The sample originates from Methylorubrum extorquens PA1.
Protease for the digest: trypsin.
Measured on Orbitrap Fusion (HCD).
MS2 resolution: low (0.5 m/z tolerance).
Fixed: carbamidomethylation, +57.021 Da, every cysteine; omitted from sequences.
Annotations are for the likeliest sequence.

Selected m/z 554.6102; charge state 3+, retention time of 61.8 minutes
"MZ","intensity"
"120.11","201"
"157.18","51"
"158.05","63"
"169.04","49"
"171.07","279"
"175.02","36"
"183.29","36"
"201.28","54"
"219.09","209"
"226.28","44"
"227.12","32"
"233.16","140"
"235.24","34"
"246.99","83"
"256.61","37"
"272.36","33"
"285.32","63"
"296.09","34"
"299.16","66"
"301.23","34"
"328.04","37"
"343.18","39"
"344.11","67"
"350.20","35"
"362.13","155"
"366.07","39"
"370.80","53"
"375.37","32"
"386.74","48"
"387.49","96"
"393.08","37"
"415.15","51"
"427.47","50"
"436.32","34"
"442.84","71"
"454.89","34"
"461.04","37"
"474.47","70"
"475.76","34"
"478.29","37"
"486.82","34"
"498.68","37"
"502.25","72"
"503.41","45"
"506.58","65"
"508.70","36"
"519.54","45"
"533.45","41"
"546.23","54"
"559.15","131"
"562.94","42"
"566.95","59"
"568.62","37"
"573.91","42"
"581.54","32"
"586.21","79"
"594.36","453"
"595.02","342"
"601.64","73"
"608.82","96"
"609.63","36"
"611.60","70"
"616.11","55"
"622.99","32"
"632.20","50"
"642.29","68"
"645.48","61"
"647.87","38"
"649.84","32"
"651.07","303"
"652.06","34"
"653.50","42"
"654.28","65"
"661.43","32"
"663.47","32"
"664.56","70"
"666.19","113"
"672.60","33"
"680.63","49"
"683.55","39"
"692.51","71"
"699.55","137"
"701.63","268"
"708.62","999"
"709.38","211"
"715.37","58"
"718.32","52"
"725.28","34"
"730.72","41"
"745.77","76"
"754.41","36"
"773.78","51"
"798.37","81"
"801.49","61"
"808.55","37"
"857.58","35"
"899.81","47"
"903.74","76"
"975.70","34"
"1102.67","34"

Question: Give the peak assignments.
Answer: 387.49 is y_3 | 502.25 is y_4 | 559.15 is y_9(2+) | 594.36 is y_10(2+) | 651.07 is y_11(2+) | 708.62 is y_12(2+) | 246.99 is b_2 | 362.13 is b_3 | 546.23 is b_5 | 699.55 is y_12-18(2+) | 219.09 is a_2

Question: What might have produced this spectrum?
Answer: DMDIATREEVDVLR (0.99)

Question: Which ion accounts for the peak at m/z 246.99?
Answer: m/z 246.99 corresponds to b_2, i.e. the first 2 residues (DM), charge 1+.

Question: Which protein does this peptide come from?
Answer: Accessory factor UbiK family protein (BK022_25400, A0A1S1P0E7), residues 43 to 56.

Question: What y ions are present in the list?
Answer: y3, y4, y9, y10, y11 and y12.